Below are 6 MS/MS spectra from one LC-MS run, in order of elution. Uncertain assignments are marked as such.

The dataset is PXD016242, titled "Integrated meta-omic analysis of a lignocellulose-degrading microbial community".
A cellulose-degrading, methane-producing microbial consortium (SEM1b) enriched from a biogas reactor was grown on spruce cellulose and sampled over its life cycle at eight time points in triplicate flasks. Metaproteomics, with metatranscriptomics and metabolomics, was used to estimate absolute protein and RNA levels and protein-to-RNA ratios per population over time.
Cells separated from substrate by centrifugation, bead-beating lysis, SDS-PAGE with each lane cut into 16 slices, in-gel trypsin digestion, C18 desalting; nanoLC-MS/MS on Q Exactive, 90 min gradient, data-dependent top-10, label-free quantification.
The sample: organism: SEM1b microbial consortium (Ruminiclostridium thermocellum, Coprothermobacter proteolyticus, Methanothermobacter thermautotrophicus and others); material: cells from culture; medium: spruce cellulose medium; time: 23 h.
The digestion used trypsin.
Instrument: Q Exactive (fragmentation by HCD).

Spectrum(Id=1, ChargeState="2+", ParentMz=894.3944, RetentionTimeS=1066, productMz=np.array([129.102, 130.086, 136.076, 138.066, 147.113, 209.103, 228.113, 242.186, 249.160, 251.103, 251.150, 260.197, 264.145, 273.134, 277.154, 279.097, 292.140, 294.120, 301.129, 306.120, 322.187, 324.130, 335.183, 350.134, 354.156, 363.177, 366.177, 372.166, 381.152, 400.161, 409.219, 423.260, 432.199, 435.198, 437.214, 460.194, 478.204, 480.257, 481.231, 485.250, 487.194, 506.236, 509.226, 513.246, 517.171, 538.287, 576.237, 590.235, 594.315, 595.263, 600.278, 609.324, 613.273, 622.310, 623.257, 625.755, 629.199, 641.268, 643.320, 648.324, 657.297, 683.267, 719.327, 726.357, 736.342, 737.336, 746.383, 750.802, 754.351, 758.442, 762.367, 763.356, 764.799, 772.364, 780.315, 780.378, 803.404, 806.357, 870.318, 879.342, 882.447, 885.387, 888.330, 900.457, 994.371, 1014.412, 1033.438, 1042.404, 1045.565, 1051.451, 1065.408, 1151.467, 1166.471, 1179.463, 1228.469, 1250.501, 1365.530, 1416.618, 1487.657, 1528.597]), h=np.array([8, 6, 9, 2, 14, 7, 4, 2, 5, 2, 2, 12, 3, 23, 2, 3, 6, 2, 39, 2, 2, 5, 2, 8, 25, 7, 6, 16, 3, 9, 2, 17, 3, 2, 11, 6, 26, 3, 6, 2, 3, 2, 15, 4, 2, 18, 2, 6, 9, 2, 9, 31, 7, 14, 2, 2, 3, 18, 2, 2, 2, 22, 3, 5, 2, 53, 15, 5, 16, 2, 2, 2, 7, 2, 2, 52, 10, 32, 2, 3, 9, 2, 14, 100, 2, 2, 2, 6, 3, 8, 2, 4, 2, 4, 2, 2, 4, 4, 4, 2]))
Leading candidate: HYAHIDC[Trioxidation]PGHADYIK
Probability correct: 90%
PTMs: trioxidation on C7
Precursor mass error: +0.5 ppm
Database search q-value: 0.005
Measured neutral mass: 1786.774 Da
Fragment ions:
* 900.457 = y8
* 737.336 = b6
* 301.129 = b2
* 609.324 = y5
* 478.204 = internal PGHAD
* 354.156 = b3-H2O
* 273.134 = a2
* 683.267 = b12++
* 641.268 = internal PGHADY
* 538.287 = y4
* 423.260 = y3
* 372.166 = b3
* 746.383 = y6
* 509.226 = b4
* 888.330 = b7
* 622.310 = b5
* 147.113 = y1
* 260.197 = y2
* 437.214 = internal AHID
* 803.404 = y7
* 136.076 = imm(Y)
* 882.447 = y8-H2O
* 594.315 = a5
* 1051.451 = y9
* 350.134 = internal ADY
* 129.102 = y1-H2O
* 363.177 = internal PGHA
* 209.103 = internal AH
* 764.799 = b13++
* 130.086 = y1-NH3
* 1042.404 = b9
* 481.231 = a4
* 292.140 = internal PGH
* 366.177 = internal HID
* 590.235 = b10++
* 249.160 = internal YI-CO
* 324.130 = internal HAD
* 1179.463 = b10
* 1365.530 = b12
* 1487.657 = y13
* 1416.618 = y12
* 1151.467 = a10
* 719.327 = b6-H2O
* 381.152 = internal GHAD
* 487.194 = internal HADY
* 279.097 = internal DY
* 322.187 = internal AHI
* 625.755 = b11++
* 1250.501 = b11
* 885.387 = p-H2O++
* 1528.597 = b13
* 517.171 = internal HIDC[Trioxidation]
* 251.103 = internal DY-CO
* 1033.438 = y9-H2O
* 242.186 = y2-H2O
* 251.150 = internal HI
* 870.318 = b7-H2O
* 485.250 = internal YAHI
* 1166.471 = y10
* 277.154 = internal YI
* 1014.412 = a9

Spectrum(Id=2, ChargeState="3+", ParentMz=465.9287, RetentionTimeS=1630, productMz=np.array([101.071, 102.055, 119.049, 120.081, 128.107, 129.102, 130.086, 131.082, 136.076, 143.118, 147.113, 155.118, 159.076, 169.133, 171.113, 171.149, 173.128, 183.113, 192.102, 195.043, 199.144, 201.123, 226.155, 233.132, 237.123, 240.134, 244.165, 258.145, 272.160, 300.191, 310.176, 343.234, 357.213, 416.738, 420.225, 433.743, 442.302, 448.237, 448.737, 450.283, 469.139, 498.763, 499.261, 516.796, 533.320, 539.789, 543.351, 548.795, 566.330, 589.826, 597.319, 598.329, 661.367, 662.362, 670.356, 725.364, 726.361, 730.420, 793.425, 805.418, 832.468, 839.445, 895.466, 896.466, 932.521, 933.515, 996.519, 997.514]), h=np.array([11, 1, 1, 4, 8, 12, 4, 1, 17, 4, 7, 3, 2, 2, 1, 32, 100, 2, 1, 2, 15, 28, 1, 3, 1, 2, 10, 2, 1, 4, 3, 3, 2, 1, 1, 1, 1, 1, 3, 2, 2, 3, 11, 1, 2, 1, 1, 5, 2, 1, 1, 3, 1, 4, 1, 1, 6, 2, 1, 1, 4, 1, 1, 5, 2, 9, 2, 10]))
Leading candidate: TVVVTGVE[Methyl]M[Oxidation]FRK
Probability correct: 45%
Measured neutral mass: 1394.764 Da
Fragment ions:
* 173.128 = a2
* 171.149 = internal VV-CO
* 201.123 = b2
* 199.144 = internal VV
* 129.102 = y1-H2O
* 499.261 = y8++
* 997.514 = y8
* 933.515 = y8-CH4SO
* 147.113 = y1
* 896.466 = y7
* 548.795 = y9++
* 130.086 = y1-NH3
* 120.081 = imm(F)
* 832.468 = y7-CH4SO
* 300.191 = b3
* 448.737 = y7++
* 598.329 = y10++
* 159.076 = internal TG
* 258.145 = internal VTG
* 566.330 = y10-CH4SO++
* 450.283 = y3
* 183.113 = b2-H2O
* 533.320 = y4-CH4SO
* 240.134 = internal VTG-H2O
* 357.213 = internal VVTG
* 597.319 = y4
* 416.738 = y7-CH4SO++
* 131.082 = internal TG-CO
* 516.796 = y9-CH4SO++
* 420.225 = y6++
* 839.445 = y6
* 539.789 = y9-H2O++

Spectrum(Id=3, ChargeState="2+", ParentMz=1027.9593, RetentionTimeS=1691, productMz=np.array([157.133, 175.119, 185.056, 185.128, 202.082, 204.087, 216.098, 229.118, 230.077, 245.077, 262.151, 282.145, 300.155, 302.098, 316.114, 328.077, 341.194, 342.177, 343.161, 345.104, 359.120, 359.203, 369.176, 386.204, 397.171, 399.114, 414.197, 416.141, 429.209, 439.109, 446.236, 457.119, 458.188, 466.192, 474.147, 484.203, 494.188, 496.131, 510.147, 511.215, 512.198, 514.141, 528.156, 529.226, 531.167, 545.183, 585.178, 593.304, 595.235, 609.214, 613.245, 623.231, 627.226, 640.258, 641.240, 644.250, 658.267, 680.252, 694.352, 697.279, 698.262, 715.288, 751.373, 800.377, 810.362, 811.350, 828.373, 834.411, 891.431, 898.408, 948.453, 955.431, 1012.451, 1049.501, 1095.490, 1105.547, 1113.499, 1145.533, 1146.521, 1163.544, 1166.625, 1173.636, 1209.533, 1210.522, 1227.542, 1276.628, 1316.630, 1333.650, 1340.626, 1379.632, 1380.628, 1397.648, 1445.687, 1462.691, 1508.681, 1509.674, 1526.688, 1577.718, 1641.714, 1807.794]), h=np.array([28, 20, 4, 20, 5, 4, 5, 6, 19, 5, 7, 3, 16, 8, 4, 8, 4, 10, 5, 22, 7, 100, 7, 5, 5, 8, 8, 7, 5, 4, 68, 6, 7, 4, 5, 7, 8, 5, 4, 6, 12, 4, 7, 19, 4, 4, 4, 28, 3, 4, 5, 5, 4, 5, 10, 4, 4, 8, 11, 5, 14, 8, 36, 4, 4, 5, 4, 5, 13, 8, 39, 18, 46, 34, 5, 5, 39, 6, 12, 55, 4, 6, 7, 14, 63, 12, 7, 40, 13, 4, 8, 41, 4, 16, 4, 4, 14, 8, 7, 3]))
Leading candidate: ALDNDQ[Deamidated]GLNTGGM[Oxidation]GTFSPSR
Probability correct: 99%
PTMs: deamidation on Q6 and oxidation on M13
Precursor mass error: +1.4 ppm
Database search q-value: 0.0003
Source protein: Phosphoribosylamine--glycine ligase (purD, A3DEU8)
Measured neutral mass: 2053.904 Da
Fragment ions:
* 359.203 = y3
* 446.236 = y4
* 1227.542 = y12
* 1163.544 = y12-CH4SO
* 1012.451 = y10
* 1397.648 = y14
* 1333.650 = y14-CH4SO
* 948.453 = y10-CH4SO
* 1113.499 = y11
* 751.373 = y7
* 1049.501 = y11-CH4SO
* 157.133 = a2
* 593.304 = y5
* 345.104 = internal DND
* 185.128 = b2
* 175.119 = y1
* 230.077 = internal DN
* 529.226 = b5
* 955.431 = y9
* 1462.691 = y15-CH4SO
* 300.155 = b3
* 698.262 = b7-NH3
* 1210.522 = y12-NH3
* 1526.688 = y15
* 891.431 = y9-CH4SO
* 1340.626 = y13
* 1276.628 = y13-CH4SO
* 512.198 = b5-NH3
* 694.352 = y6
* 342.177 = y3-NH3
* 641.240 = b6-NH3
* 1577.718 = y16-CH4SO
* 898.408 = y8
* 715.288 = b7
* 1380.628 = y14-NH3
* 414.197 = b4
* 302.098 = internal DQ[Deamidated]G
* 262.151 = y2
* 359.120 = internal NDQ[Deamidated]
* 458.188 = internal LDND
* 1209.533 = y12-H2O
* 1641.714 = y16
* 416.141 = internal NDQ[Deamidated]G
* 229.118 = internal LD
* 511.215 = b5-H2O
* 474.147 = internal DNDQ[Deamidated]
* 1095.490 = y11-H2O
* 245.077 = internal DQ[Deamidated]
* 202.082 = internal DN-CO
* 343.161 = internal LDN
* 397.171 = b4-NH3
* 697.279 = b7-H2O
* 834.411 = y8-CH4SO
* 216.098 = internal NT
* 811.350 = b8-NH3
* 429.209 = y4-NH3
* 640.258 = b6-H2O
* 386.204 = a4
* 828.373 = b8
* 1509.674 = y15-NH3
* 341.194 = y3-H2O
* 658.267 = b6
* 1508.681 = y15-H2O
* 1379.632 = y14-H2O
* 810.362 = b8-H2O
* 800.377 = a8
* 282.145 = b3-H2O

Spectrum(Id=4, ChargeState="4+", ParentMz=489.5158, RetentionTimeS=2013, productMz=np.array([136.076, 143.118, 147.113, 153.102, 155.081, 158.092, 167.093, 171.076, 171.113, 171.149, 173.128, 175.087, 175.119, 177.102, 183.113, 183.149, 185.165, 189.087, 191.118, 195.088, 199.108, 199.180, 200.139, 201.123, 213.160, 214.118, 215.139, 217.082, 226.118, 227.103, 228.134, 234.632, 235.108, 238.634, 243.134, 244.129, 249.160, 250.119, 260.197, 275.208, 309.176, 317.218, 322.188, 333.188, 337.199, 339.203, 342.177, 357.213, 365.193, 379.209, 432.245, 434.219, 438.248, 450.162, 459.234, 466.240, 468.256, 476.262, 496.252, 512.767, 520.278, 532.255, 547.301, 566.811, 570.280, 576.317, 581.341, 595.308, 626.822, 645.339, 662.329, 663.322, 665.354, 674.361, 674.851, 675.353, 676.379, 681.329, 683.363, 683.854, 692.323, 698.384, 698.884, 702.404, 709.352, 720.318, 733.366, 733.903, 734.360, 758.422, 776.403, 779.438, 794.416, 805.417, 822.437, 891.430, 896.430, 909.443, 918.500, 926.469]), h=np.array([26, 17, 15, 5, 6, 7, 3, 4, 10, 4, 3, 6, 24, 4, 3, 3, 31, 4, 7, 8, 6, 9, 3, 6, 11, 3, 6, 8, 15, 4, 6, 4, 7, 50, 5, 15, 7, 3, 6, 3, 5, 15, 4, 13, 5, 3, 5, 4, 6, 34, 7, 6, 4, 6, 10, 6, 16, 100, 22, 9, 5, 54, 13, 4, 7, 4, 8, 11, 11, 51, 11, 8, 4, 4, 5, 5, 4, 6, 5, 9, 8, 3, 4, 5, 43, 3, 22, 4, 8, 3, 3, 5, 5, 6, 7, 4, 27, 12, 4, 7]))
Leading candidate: no confident match
Measured neutral mass: 1954.034 Da

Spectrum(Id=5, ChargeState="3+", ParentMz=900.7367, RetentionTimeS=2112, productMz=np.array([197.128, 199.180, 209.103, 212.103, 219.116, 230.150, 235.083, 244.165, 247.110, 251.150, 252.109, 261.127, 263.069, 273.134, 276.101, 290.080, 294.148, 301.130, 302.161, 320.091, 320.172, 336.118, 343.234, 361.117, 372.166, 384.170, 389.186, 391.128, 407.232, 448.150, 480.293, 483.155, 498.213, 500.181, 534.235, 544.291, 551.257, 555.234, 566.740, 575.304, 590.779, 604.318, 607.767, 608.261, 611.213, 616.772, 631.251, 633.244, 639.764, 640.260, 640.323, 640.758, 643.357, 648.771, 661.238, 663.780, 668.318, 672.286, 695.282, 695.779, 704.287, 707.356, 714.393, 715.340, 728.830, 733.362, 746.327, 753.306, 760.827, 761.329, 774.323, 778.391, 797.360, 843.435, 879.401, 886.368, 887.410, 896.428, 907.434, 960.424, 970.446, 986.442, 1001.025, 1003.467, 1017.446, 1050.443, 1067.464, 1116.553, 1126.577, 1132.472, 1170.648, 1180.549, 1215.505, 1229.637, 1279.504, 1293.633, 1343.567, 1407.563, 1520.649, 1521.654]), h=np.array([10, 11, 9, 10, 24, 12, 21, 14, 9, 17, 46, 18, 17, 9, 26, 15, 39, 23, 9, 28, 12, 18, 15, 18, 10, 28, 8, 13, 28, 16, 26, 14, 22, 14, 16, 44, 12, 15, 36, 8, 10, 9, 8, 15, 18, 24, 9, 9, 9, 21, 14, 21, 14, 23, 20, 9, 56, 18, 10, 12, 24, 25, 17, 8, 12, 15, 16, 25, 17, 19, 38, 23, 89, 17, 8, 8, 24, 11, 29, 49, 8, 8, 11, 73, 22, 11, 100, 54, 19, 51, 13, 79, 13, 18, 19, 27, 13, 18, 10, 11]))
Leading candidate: MVHNGIEYGDM[Dioxidation]QLIC[Carbamidomethyl]EAYHLM[Oxidation]K
Probability correct: 80%
Measured neutral mass: 2699.188 Da
Fragment ions:
* 1067.464 = y8
* 1180.549 = y9
* 1003.467 = y8-CH4SO
* 1116.553 = y9-CH4SO
* 960.424 = y15++
* 544.291 = y4
* 294.148 = y2
* 907.434 = y7
* 407.232 = y3
* 1293.633 = y10
* 480.293 = y4-CH4SO
* 707.356 = y5
* 704.287 = b12++
* 778.391 = y6
* 640.758 = b11++ iso1
* 640.260 = b11++
* 761.329 = b13++ iso1
* 1279.504 = b11
* 1229.637 = y10-CH4SO
* 336.118 = internal YGD
* 361.117 = internal C[Carbamidomethyl]EA
* 1407.563 = b12
* 760.827 = b13++
* 714.393 = y6-CH4SO
* 843.435 = y7-CH4SO
* 534.235 = y8++
* 343.234 = y3-CH4SO
* 643.357 = y5-CH4SO
* 695.779 = b12-NH3++
* 230.150 = y2-CH4SO
* 1050.443 = y8-NH3
* 1521.654 = b13 iso1
* 695.282 = b12-H2O++
* 1520.649 = b13
* 590.779 = y9++
* 372.166 = internal AYH
* 631.251 = b11-H2O++
* 879.401 = p-CH4SO+++

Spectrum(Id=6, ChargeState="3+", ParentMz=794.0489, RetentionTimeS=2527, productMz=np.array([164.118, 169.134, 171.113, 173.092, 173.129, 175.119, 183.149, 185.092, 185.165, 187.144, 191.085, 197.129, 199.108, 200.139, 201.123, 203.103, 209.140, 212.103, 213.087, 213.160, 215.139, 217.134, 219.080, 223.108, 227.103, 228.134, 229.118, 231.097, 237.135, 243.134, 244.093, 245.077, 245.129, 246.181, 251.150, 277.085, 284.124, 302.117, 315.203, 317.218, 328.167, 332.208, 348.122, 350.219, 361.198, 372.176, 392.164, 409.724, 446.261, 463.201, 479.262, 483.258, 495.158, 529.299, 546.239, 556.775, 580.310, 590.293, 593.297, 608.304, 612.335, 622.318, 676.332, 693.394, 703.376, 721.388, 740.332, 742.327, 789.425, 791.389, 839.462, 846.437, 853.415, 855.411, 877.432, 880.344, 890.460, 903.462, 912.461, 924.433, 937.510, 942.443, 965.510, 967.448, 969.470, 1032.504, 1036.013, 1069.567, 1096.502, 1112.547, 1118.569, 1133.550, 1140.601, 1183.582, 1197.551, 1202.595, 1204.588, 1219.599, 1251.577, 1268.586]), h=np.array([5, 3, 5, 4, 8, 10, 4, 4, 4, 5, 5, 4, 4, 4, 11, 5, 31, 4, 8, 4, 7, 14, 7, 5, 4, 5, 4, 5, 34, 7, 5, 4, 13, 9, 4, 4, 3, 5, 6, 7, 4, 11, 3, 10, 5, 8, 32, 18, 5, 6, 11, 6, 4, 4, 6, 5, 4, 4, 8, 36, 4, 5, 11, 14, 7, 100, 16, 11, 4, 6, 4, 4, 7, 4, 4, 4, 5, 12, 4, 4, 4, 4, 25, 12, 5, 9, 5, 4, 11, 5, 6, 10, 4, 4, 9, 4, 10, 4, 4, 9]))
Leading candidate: HVLEELPFM[Oxidation]ATENIMM[Dioxidation]EAVK
Probability correct: 50%
Competing matches: HVLEELPFM[Oxidation]ATENIM[Dioxidation]MEAVK 40%
Positional isomers that this scan does not fully resolve.
Source protein: Adenylosuccinate lyase (Cthe_0741, A3DDE7)
Measured neutral mass: 2379.125 Da
Fragment ions, assuming the first:
* 721.388 = b6
* 608.304 = b5
* 237.135 = b2
* 392.164 = internal PFM[Oxidation]
* 209.140 = a2
* 965.510 = b8
* 409.724 = b7++
* 740.332 = y6
* 693.394 = a6
* 217.134 = internal PF-CO
* 245.129 = internal PF
* 1096.502 = y9
* 332.208 = b3-H2O
* 479.262 = b4
* 350.219 = b3
* 1268.586 = y11
* 246.181 = y2
* 1197.551 = y10
* 372.176 = internal LEE
* 213.087 = internal TE-H2O
* 703.376 = b6-H2O
* 317.218 = y3
* 219.080 = internal M[Oxidation]A
* 243.134 = internal LE
* 853.415 = y7
* 215.139 = internal LE-CO
* 483.258 = b8++
* 463.201 = internal PFM[Oxidation]A
* 556.775 = b9++
* 244.093 = internal EN
* 361.198 = b6++
* 228.134 = internal NI
* 446.261 = y4
* 231.097 = internal TE
* 171.113 = internal AV
* 1112.547 = b9
* 191.085 = internal M[Oxidation]A-CO
* 203.103 = internal TE-CO
* 213.160 = internal VL
* 937.510 = a8
* 200.139 = internal NI-CO
* 580.310 = a5
* 495.158 = internal MM[Dioxidation]EA
* 1183.582 = b10
* 185.165 = internal VL-CO
* 173.092 = internal AT
* 590.293 = b5-H2O